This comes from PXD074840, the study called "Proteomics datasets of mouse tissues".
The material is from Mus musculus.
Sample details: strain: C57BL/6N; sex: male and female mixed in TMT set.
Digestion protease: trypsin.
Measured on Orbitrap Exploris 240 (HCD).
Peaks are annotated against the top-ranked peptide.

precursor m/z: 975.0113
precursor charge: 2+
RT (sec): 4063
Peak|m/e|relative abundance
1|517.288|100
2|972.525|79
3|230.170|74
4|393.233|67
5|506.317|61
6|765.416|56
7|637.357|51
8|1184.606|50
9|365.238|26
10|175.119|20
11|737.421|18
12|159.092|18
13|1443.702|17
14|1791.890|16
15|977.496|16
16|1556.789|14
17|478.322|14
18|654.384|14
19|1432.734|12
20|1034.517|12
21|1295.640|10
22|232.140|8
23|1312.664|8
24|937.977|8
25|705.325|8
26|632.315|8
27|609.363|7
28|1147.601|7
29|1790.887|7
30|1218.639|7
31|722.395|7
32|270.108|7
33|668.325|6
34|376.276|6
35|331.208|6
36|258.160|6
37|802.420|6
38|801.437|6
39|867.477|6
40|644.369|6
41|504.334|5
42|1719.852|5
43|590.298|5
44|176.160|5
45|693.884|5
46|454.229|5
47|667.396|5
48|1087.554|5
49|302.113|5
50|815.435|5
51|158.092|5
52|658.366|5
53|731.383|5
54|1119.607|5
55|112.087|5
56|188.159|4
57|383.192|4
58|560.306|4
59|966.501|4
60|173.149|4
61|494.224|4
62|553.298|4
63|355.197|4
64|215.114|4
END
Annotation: 175.12 is y1 +R | 232.14 is y2 +G | 331.21 is y3 +V | 517.29 is y4 +W | 632.32 is y5 +D | 731.38 is y6 +V | 802.42 is y7 +A | 972.53 is y9 +GL | 1087.55 is y10 +D | 1184.61 is y11 +P | 1312.66 is y12 +Q | 1443.70 is y13 +M | 1556.79 is y14 +L | 393.23 is b1 +[+229.1629]-Y | 506.32 is b2 +L | 637.36 is b3 +M | 765.42 is b4 +Q | 977.50 is b6 +PD | 1034.52 is b7 +G | 1147.60 is b8 +L | 1218.64 is b9 +A | 1432.73 is b11 +VD | 158.09 is y1-NH3 | 215.11 is y2-NH3 | 1295.64 is y12-NH3 | 365.24 is a1 | 478.32 is a2 | 609.36 is a3 | 737.42 is a4 | 1119.61 is a8 | 966.50 is p-NH3++ | 270.11 is int. PDG | 302.11 is int. DW | 383.19 is int. PDGL | 454.23 is int. PDGLA | 553.30 is int. PDGLAV | 112.09 is imm(R-NH3) | 159.09 is imm(W) | 230.17 is whole tag
Assignment: [+229.1629]-YLMQPDGLAVDWVGR 0.99
Elemental formula: C86[13C]4H138N21[15N]O24S
Calculated monoisotopic mass: 1948.0080 Da
Mass error: +0.0 ppm
Matched intensity: 84%
Bonds covered: 14 of 14
Species: Mus musculus